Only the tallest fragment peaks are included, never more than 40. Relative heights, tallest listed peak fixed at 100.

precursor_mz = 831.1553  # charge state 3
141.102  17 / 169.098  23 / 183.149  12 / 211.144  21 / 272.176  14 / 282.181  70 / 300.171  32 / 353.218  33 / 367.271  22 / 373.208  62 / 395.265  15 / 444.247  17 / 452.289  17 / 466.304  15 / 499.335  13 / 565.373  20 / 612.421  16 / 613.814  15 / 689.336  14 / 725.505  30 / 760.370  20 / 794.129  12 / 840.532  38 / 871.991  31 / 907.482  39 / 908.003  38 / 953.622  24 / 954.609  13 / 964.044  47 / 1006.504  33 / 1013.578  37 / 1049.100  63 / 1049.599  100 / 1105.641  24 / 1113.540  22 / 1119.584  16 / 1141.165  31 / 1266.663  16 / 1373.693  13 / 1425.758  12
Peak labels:
- y4, 499.34
- y5 +L, 612.42
- y6 +I, 725.51
- y7 +D, 840.53
- y8 +L, 953.62
- y15++, 871.99
- y17++ +LA, 964.04
- y18++ +V, 1013.58
- y19++ +A, 1049.10
- y20++ +I, 1105.64
- y21++ +A, 1141.17
- b2 +LP, 211.14
- b3 +A, 282.18
- b4 +I, 395.27
- b5 +A, 466.30
- b6 +V, 565.37
- b14, 1425.76
- a2, 183.15
- a4, 367.27
- internal PA-CO, 141.10
- internal PA, 169.10
- internal PAIA, 353.22
- internal PAIAV, 452.29
- y19++ iso1, 1049.60
ID: LPAIAVLAPLDEEALLDILVRPK with a sodium ion in place of a proton (+21.982 Da) (unlocalised) (90%)
Protein match: ATP-dependent Clp protease ATP-binding subunit ClpX (clpX, Q6MH12)
Protein positions: 307-329
Measured neutral mass: 2490.444 Da

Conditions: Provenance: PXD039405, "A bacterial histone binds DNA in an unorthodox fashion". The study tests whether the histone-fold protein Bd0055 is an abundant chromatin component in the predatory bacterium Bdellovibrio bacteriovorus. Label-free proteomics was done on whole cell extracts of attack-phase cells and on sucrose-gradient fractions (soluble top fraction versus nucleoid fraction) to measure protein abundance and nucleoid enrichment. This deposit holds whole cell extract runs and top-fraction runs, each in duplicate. Peptides were generated by digestion with trypsin. Tandem mass spectra were obtained by HCD.